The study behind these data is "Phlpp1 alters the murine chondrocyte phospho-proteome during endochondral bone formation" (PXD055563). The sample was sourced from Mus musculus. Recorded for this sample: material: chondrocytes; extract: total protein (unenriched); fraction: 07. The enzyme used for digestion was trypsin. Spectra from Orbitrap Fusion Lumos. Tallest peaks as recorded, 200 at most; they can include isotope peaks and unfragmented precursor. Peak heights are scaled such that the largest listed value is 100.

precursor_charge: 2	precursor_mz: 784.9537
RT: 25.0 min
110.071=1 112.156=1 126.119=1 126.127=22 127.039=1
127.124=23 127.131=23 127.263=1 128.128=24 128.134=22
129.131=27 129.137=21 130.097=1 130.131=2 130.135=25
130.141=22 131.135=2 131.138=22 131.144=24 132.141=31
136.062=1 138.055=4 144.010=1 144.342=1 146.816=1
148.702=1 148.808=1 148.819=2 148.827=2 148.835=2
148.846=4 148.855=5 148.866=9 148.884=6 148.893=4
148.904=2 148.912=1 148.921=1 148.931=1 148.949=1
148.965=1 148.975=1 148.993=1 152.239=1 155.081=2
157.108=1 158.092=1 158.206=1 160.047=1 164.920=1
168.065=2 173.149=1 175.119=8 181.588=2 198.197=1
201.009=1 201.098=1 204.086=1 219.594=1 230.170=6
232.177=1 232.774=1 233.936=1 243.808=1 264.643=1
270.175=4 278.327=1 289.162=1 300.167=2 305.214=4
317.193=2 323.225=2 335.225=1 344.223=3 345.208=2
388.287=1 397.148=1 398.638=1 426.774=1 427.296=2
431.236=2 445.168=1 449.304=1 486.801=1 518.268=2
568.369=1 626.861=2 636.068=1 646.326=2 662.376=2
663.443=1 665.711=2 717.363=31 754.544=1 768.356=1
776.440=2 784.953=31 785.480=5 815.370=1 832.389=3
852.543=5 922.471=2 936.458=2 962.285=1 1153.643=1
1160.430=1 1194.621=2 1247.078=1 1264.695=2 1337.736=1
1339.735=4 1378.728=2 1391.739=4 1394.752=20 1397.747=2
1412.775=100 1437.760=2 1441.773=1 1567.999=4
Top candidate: [TMTpro]-K[TMTpro]DAQSNAAR
Probability: 0.99
Modified residues: a TMTpro tag on the N-terminus and a TMTpro tag on K1
Molecular formula: C53[13C]14H115N17[15N]4O21
Monoisotopic mass: 1567.8927 Da
Precursor error: +0.1 ppm
Explained intensity: 59%
Backbone bonds with an ion: 8 of 8
Source protein: ATP-dependent RNA helicase A (Dhx9, O70133)
Residues the ladder does not order: none
Assignments: 126.12 [reporter] | 126.13 [reporter] | 127.12 [reporter] | 127.13 [reporter] | 128.13 [reporter] | 128.13 [reporter] | 129.13 [reporter] | 129.14 [reporter] | 130.13 [reporter] | 130.14 [reporter] | 130.14 [reporter] | 131.14 [reporter] | 131.14 [reporter] | 131.14 [reporter] | 132.14 [reporter] | 157.11 [y1-18] | 158.09 [y1-17] | 175.12 [y1] | 300.17 [y3-17] | 305.21 [cleaved tag] | 317.19 [y3] | 431.24 [y4] | 518.27 [y5] | 626.86 [b6^2] | 646.33 [y6] | 662.38 [b7^2] | 717.36 [y7] | 776.44 [precursor-17^2] | 784.95 [precursor^2] | 815.37 [y8-17] | 832.39 [y8] | 852.54 [b2]